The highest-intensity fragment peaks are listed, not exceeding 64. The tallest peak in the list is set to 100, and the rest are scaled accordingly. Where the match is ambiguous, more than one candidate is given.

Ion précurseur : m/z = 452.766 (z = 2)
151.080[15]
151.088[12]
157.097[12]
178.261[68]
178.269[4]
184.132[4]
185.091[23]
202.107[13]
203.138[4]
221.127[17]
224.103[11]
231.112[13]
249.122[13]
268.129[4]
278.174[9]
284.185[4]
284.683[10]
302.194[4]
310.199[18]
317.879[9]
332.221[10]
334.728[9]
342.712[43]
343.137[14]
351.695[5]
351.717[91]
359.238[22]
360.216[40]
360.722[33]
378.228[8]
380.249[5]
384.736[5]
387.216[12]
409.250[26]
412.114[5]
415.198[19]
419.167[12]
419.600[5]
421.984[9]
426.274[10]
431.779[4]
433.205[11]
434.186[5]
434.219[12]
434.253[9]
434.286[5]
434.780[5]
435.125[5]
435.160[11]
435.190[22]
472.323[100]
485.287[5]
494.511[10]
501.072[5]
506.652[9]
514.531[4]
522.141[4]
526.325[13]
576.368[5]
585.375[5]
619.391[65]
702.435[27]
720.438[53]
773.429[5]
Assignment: SPTFLRAL
How sure: confident
Mods: none
Calculated monoisotopic mass: 903.5178 Da
Intensity explained: 55%
Bond coverage: 7 of 7
From protein: Eukaryotic translation initiation factor 4 gamma 3 (EIF4G3, O43432)
Protein positions: 1459-1466
Protein's organism: Homo sapiens
Stretches of unproven order: none
Peak annotations:
157.097: a2
185.091: b2
203.138: y2
221.127: int. TF-CO
231.112: int. TF-H2O
249.122: int. TF
268.129: b3-H2O
310.199: y5^2+
351.695: b6^2+
351.717: y6-H2O^2+
359.238: y3
360.722: y6^2+
387.216: b7^2+
409.250: y7^2+
415.198: b4-H2O
433.205: b4
472.323: y4
619.391: y5
702.435: y6-H2O
720.438: y6
773.429: b7

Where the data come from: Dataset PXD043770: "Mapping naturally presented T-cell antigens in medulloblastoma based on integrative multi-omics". Sampled organism(s): Homo sapiens. Experimental condition: material: brain tumor tissue; clinical group: medulloblastoma; extract: HLA class I immunoprecipitation (W6/32). The samples were not digested with a protease. Note that the data were acquired on Orbitrap Fusion Lumos with CID fragmentation.